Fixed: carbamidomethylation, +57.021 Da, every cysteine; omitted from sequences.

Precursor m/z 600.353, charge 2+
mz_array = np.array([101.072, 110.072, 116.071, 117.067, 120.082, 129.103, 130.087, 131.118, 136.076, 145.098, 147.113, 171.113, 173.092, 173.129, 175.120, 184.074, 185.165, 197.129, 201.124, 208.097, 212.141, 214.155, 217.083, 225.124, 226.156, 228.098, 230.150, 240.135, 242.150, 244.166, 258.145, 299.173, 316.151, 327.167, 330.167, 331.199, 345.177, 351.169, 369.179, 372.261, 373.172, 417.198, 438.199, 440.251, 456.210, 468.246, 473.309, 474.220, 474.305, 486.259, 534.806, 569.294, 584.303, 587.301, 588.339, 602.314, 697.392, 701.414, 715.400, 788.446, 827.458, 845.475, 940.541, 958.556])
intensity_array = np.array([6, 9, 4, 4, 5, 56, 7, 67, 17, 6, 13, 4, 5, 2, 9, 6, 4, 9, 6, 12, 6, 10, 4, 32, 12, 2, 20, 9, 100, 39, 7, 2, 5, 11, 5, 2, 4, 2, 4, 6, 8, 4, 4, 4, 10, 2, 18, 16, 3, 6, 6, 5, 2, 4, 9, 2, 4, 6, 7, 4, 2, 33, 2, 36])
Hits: {"LQIGSLDTKPK": "almost certain"}
Modified residues: none; Molecular formula: C53H94N14O17; Bond coverage: 9 of 10; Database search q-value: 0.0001; Order taken from the database: L1-Q2
What each peak is: {"immonium Q": 101.072, "y1-H2O": 129.103, "y1-NH3": 130.087, "y1": 147.113, "internal IG": 171.113, "internal SL-CO": 173.129, "internal SL": 201.124, "internal TK-H2O": 212.141, "a2": 214.155, "internal DT": 217.083, "b2-NH3": 225.124, "y2-H2O": 226.156, "internal TK": 230.150, "internal IGS-H2O": 240.135, "b2": 242.150, "y2": 244.166, "internal IGS": 258.145, "internal QIG": 299.173, "internal SLD": 316.151, "internal DTK-H2O": 327.167, "internal LDT": 330.167, "internal DTK": 345.177, "y3": 372.261, "internal GSLD": 373.172, "internal SLDT": 417.198, "y4": 473.309, "y10-H2O(2+)": 534.806, "y5": 588.339, "y6": 701.414, "y7": 788.446, "y8-H2O": 827.458, "y8": 845.475, "y9-H2O": 940.541, "y9": 958.556}

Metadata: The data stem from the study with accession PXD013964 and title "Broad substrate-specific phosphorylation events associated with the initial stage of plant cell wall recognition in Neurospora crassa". The specimen is from Neurospora crassa. Experimental condition: strain: FGSC 2489; genotype: wild type; medium: Vogel's salts, pre-grown on 2% sucrose; treatment: D-xylose; dose: 2 mM; time: 2 minute. enzyme=trypsin. Acquisition instrument: Q Exactive.